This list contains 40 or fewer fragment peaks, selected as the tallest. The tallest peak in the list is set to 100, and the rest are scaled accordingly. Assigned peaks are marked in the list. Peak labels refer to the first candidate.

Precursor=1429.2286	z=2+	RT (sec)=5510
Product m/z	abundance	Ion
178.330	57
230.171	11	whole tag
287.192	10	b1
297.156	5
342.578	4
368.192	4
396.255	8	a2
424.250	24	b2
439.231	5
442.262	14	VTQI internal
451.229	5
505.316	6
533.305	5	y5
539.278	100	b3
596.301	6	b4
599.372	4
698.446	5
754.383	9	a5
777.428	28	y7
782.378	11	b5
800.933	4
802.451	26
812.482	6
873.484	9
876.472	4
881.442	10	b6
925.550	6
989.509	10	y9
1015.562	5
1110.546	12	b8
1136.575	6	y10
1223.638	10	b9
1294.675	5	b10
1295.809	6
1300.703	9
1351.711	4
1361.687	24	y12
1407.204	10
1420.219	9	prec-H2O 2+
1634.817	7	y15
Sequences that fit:
  (tmt)-GHN(deam)GWVTQIATTPQFPDMILSASR - almost certain
Precursor error: -0.2 ppm
Backbone bonds with an ion: 14 of 23
Measured neutral mass: 2856.443 Da
Residues the ladder does not order: T7-Q8, P13-Q14, P16-D17, M18-I19, L20-R24

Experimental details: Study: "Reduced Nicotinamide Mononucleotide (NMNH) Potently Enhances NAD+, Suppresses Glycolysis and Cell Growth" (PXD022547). The biological material was derived from Homo sapiens. Conditions of this sample: material: cultured cells. Proteolytic enzyme: trypsin. Instrument: Orbitrap Fusion Lumos; fragmentation: HCD.